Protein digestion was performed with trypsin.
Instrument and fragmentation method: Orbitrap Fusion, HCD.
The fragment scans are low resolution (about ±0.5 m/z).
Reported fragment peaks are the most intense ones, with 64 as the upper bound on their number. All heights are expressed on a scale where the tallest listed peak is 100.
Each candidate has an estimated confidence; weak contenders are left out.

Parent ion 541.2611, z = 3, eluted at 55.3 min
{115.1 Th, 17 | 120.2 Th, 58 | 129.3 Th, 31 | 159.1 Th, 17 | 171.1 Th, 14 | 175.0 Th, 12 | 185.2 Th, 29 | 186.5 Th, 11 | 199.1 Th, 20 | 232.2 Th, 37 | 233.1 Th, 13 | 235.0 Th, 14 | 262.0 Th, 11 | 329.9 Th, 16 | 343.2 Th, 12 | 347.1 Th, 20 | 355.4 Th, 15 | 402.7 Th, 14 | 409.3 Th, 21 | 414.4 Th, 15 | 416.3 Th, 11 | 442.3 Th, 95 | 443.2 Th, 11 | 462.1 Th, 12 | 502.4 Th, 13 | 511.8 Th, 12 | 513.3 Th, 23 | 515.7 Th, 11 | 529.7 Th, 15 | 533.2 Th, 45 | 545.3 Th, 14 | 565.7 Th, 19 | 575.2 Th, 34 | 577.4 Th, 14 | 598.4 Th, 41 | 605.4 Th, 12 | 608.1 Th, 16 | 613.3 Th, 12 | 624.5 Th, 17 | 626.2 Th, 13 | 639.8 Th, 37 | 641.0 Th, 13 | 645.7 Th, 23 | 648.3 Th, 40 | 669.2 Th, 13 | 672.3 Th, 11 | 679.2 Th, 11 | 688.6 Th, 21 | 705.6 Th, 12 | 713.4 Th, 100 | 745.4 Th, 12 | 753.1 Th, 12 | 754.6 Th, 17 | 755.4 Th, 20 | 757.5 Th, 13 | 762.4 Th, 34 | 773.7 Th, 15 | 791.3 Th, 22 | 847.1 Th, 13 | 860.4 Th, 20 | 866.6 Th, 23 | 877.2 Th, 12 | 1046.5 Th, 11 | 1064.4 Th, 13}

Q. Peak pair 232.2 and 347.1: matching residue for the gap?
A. The match is aspartate (D): gap 114.9, residue mass 115.0.

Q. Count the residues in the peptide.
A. Residue count: 14.

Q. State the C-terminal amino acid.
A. It is arginine (R).

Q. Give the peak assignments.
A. 120.2 -> imm F | 159.1 -> imm W | 232.2 -> y(2) | 343.2 -> b(3) | 347.1 -> y(3) | 442.3 -> b(4) | 443.2 -> b(4) iso1 | 533.2 -> y(4) | 545.3 -> b(10)^2 | 598.4 -> b(6) | 648.3 -> y(5) | 713.4 -> b(7) | 762.4 -> y(6) | 860.4 -> b(8) | 1064.4 -> y(9)-17

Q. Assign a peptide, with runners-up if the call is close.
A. RVSVVGDFNDWDGR
Confidence: 0.99

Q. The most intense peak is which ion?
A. The peak at m/z 713.4 is b(7): the first 7 residues (RVSVVGD), charge 1+.

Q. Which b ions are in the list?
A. b3, b4, b6, b7, b8 and b10.